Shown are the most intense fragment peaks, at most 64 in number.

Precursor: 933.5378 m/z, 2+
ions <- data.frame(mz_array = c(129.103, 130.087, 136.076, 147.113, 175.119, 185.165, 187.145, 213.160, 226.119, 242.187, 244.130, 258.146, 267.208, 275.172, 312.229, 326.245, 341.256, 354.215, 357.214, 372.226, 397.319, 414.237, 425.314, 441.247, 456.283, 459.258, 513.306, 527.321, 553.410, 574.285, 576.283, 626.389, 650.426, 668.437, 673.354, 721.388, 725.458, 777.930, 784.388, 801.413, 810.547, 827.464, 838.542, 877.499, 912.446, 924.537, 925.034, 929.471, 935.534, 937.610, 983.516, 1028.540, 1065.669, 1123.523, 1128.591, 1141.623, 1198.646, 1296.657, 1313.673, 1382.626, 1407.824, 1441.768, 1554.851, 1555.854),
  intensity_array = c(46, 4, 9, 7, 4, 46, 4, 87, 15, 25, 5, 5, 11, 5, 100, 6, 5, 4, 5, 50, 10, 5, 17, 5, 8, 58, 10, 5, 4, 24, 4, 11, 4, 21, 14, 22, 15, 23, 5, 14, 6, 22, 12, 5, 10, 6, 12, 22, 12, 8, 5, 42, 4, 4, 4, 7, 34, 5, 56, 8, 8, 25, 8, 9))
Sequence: IVVLKDGIVQQVDSPQK
Estimated probability: 99%
Mass error: -0.6 ppm
Share of listed intensity explained: 90%
Identified fragments: y1 at 147.113 | y2 at 275.172 | y3 at 372.226 | y4 at 459.258 | y5 at 574.285 | y6 at 673.354 | y7 at 801.413 | y8 at 929.471 | y9 at 1028.540 | y10 at 1141.623 | y11 at 1198.646 | y12 at 1313.673 | y13 at 1441.768 | y13^2+ at 721.388 | y14 at 1554.851 | y14^2+ at 777.930 | y15^2+ at 827.464 | b2 at 213.160 | b3 at 312.229 | b4 at 425.314 | b5 at 553.410 | b6 at 668.437 | b7 at 725.458 | b8 at 838.542 | b9 at 937.610 | b10 at 1065.669 | b13 at 1407.824 | y1-H2O at 129.103 | y1-NH3 at 130.087 | y2-NH3 at 258.146 | y3-H2O at 354.215 | y4-H2O at 441.247 | y7-NH3 at 784.388 | y8-NH3 at 912.446 | y12-NH3 at 1296.657 | b6-H2O at 650.426 | a2 at 185.165 | a4 at 397.319 | a8 at 810.547 | precursor-H2O^2+ at 924.537 | precursor-NH3^2+ at 925.034 | int(PQ) at 226.119 | int(LK) at 242.187 | int(KD) at 244.130 | int(VLK) at 341.256 | int(LKD) at 357.214 | int(LKDG) at 414.237 | int(VLKD) at 456.283 | y14 isotope at 1555.854

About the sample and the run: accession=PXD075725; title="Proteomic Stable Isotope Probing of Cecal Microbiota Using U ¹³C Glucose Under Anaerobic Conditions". Proteolysis: trypsin. Fragmentation: HCD; instrument: Orbitrap Fusion Lumos.